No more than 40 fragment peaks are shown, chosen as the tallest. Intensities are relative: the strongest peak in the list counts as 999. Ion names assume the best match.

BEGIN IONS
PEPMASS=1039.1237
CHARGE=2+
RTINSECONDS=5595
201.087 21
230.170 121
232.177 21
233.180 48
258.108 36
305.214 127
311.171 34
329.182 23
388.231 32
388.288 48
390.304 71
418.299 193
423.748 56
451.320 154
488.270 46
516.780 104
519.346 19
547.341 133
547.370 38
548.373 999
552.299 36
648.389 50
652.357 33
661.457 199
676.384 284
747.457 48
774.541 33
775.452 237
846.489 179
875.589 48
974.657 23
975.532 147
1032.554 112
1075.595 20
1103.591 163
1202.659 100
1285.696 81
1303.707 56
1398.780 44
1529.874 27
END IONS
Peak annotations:
y1 +K[TMTpro]	451.320
y2 +P	548.373
y3 +L	661.457
y4 +I	774.541
y5 +T	875.589
y6 +V	974.657
b1 +[TMTpro]-L	418.299
b2 +E	547.341
b3 +E	676.384
b4 +V	775.452
b5 +A	846.489
b6 +E	975.532
b7 +G	1032.554
b8 +A	1103.591
b9 +V	1202.659
b10 +T	1303.707
b12 +IL	1529.874
b10-H2O	1285.696
b11-H2O	1398.780
a1	390.304
a2	519.346
a3	648.389
a4	747.457
a8	1075.595
internal AE	201.087
internal AEG	258.108
internal GAVT	329.182
tag ion	305.214
Likeliest peptide: [TMTpro]-LEEVAEGAVTILPK[TMTpro]
ID confidence: 0.99
Molecular formula: C82[13C]14H163N17[15N]4O28; Theoretical neutral mass: 2076.2328 Da; Matched intensity: 85%; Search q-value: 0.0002; Protein: Metabotropic glutamate receptor 4 (Grm4, P31423); Protein's organism: Rattus norvegicus; Observed mass: 2076.233 Da

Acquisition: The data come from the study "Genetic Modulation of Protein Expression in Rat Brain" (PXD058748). organism=Rattus norvegicus. Recorded for this sample: material: whole brain. Proteins were cut into peptides with trypsin. Peptides were fragmented with HCD and the spectra were recorded on Orbitrap Fusion.